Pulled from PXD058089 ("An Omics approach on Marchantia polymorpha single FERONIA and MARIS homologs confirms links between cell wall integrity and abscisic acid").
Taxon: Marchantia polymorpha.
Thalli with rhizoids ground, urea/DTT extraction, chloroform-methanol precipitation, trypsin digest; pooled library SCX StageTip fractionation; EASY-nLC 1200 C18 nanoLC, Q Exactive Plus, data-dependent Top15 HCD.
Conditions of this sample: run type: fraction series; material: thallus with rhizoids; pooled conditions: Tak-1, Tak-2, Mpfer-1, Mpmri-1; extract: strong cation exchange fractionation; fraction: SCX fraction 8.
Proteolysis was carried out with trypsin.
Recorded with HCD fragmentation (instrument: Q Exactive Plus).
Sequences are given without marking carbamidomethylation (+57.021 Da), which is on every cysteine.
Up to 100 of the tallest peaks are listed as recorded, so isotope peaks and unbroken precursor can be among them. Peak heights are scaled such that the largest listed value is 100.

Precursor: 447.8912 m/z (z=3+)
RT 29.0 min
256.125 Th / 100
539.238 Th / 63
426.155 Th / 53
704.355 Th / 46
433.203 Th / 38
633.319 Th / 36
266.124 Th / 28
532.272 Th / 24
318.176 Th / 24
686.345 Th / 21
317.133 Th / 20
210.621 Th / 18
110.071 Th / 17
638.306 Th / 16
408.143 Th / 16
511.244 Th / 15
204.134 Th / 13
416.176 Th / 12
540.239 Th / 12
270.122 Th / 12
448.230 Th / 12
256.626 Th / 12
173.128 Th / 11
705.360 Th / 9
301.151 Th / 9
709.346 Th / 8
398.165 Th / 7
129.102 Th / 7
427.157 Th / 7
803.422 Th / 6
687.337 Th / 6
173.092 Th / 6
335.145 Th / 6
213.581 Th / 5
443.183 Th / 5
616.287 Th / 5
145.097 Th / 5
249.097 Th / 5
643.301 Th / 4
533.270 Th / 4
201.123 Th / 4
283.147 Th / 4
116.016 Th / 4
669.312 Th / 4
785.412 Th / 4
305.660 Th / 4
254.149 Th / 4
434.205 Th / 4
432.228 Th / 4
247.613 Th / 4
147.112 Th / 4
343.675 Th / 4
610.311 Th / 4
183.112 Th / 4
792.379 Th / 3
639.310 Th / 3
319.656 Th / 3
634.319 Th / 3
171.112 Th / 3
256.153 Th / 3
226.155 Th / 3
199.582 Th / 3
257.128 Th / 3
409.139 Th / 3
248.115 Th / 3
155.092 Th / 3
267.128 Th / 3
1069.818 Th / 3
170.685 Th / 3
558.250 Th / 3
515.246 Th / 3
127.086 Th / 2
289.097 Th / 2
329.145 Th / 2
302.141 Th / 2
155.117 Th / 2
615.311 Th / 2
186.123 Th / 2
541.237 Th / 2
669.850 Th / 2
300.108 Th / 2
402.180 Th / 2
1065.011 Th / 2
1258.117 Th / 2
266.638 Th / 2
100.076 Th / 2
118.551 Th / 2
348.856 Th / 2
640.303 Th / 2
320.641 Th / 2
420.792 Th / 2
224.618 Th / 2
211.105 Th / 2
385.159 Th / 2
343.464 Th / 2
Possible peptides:
* HQCIVATVDNGK (prob. 99%)
Mods: only the fixed ones
Theoretical neutral mass: 1340.6507 Da
Precursor mass error: +0.8 ppm
Share of listed intensity explained: 68%
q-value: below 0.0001
Order taken from the database: H1-Q2
Peak identities: 539.238: b_4 | 426.155: b_3 | 704.355: y_7 | 433.203: y_4 | 633.319: y_6 | 266.124: b_2 | 532.272: y_5 | 318.176: y_3 | 686.345: y_7-H2O | 110.071: immonium H | 638.306: b_5 | 408.143: b_3-H2O | 511.244: a_4 | 204.134: y_2 | 416.176: y_4-NH3 | 540.239: b_4 13C | 270.122: b_4²⁺ | 173.128: TV-CO internal | 705.360: y_7 13C | 301.151: y_3-NH3 | 709.346: b_6 | 129.102: y_1-H2O | 427.157: b_3 13C | 803.422: y_8 | 173.092: AT internal | 213.581: b_3²⁺ | 616.287: y_6-NH3 | 145.097: AT-CO internal | 249.097: b_2-NH3 | 533.270: y_5 13C | 201.123: TV internal | 785.412: y_8-H2O | 434.205: y_4 13C | 147.112: y_1 | 343.675: y_7-H2O²⁺ | 610.311: a_5 | 183.112: TV-H2O internal | 792.379: b_7-H2O | 639.310: b_5 13C | 319.656: b_5²⁺ | 634.319: y_6 13C | 171.112: VA internal | 267.128: b_2 13C | 515.246: y_5-NH3 | 289.097: QC internal | 329.145: VDN internal | 615.311: y_6-H2O | 186.123: y_2-H2O | 541.237: b_4 13C2 | 402.180: QCI internal | 266.638: y_5²⁺